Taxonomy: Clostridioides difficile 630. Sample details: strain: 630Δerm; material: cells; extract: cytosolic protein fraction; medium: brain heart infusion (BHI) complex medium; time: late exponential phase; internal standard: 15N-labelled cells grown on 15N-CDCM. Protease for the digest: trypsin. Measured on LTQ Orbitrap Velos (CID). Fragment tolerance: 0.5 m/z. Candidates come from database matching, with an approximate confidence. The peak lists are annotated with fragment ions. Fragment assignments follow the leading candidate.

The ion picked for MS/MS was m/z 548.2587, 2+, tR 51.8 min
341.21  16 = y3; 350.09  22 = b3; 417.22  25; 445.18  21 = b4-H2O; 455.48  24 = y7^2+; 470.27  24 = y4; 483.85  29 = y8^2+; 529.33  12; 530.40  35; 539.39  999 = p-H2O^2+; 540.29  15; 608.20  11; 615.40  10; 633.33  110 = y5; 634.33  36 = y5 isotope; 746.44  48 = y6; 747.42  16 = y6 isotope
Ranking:
1) EGYIYEGHK - confident
Mods: none
Bonds covered: 6 of 8
Protein: Isoleucine--tRNA ligase (ileS, Q182V2)
Position in protein: 170-178
Measured neutral mass: 1094.503 Da